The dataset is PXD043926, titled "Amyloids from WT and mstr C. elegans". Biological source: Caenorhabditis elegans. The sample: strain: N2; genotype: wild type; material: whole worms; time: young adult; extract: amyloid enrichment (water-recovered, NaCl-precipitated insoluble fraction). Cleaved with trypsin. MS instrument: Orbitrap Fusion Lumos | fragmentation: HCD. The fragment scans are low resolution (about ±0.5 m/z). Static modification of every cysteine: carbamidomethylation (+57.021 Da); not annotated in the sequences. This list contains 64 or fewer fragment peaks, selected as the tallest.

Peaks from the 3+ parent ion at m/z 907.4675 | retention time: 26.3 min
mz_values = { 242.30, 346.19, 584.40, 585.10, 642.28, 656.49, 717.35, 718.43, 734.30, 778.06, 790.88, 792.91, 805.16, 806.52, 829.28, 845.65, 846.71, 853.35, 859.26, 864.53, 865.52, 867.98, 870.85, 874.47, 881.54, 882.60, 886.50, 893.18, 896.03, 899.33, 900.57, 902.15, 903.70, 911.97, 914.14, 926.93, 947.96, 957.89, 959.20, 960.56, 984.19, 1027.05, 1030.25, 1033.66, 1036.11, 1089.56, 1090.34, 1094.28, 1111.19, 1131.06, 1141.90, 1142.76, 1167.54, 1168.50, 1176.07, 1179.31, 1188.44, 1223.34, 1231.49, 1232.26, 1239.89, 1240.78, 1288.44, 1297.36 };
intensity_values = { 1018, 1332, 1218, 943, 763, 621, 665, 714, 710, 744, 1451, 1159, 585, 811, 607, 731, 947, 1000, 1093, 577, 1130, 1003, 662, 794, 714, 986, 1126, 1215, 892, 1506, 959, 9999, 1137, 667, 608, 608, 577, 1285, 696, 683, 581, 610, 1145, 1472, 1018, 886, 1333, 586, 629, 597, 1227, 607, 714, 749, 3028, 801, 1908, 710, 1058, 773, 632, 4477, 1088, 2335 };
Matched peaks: 242.30 [b2], 346.19 [y3], 584.40 [y11 2+], 656.49 [b6], 717.35 [y7], 790.88 [y15 2+], 899.33 [b8], 1089.56 [y20 2+], 1167.54 [y11], 1176.07 [y22 2+], 1179.31 [b22-H2O 2+], 1188.44 [b22 2+]
Putative peptide: KLEGDINELEIALDHANKANADAQK (confidence 99%)
Elemental formula: C115H190N34O42
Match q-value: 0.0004
From protein: Myosin-4 (unc-54, P02566)
Neutral mass: 2719.381 Da